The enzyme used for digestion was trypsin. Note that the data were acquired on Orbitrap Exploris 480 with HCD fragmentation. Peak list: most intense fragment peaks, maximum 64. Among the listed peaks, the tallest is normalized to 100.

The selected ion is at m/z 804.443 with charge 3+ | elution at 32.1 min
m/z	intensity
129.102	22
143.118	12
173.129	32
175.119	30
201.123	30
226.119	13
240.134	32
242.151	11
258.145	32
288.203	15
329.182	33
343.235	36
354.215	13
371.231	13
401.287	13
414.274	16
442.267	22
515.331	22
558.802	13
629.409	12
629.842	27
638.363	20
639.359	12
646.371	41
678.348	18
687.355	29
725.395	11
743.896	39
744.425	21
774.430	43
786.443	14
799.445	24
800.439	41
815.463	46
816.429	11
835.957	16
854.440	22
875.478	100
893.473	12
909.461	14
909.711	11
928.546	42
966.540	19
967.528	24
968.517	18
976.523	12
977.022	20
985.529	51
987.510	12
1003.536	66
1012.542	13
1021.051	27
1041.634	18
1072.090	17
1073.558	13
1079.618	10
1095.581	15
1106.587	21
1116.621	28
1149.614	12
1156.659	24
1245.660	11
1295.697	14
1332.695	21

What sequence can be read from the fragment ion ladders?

Precursor neutral mass is 2410.307 Da (m/z 804.443, charge state 3+).

From the C-terminus, the y series, with water plus one proton (19.018) as its origin:
y1 175.119: +156.101 = R
y2 288.203: +113.084 = L/I
y3 401.287: +113.084 = L/I
y4 515.331: +114.044 = N
y5 646.371: +131.040 = M
y6 774.430: +128.059 = Q
y7 875.478: +101.048 = T
y8 1003.536: +128.058 = Q
y9 1116.621: +113.085 = L/I
y10 1245.660: +129.039 = E
y11 1332.695: +87.035 = S
The whole peptide (MH+) lies 1078.62 above the last y ion, matching a stretch of undetermined residues

b series, read from the N-terminus, beginning at a proton (1.007):
b2 201.123: +200.116 = a gap that may be L/I + S, or T + V (this step gives no order)
b3 258.145: +57.022 = G
b4 371.231: +113.086 = L/I
b5 442.267: +71.036 = A
b? 966.540: +524.273 = a stretch of undetermined residues
b? 1079.618: +113.078 = L/I
b? 1295.697: +216.079 = a gap that may be C + L/I, or D + T, or E + S (this step gives no order)

These singly charged ions give only part of the sequence: [gap 200.116]GLA[gap 524.273]LSELQTQMNLLR. Each L may be isoleucine.

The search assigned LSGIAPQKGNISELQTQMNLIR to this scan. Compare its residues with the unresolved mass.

- LS: calculated 200.116, observed 200.116
- PQKGN: calculated 524.271, observed 524.273
Total: 2410.300 Da calculated, 2410.307 Da from the precursor.

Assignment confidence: 0.99
Explained peaks: 875.478 y7 | 1003.536 y8 | 985.529 y17²⁺ | 774.430 y6 | 646.371 y5 | 343.235 a4 | 329.182 internal SGIA | 240.134 b3-H2O | 173.129 a2 | 258.145 b3 | 175.119 y1 | 201.123 b2 | 1116.621 y9 | 1021.051 y18²⁺ | 515.331 y4 | 442.267 b5 | 1332.695 y11 | 977.022 y17-NH3²⁺ | 638.363 internal PQKGNI | 966.540 b10 | 414.274 a5 | 288.203 y2 | 1295.697 b13 | 371.231 b4 | 226.119 internal PQ | 1012.542 y18-NH3²⁺ | 401.287 y3 | 354.215 internal PQK | 976.523 y17-H2O²⁺ | 1149.614 y21²⁺ | 1245.660 y10 | 242.151 internal LQ | 1079.618 b11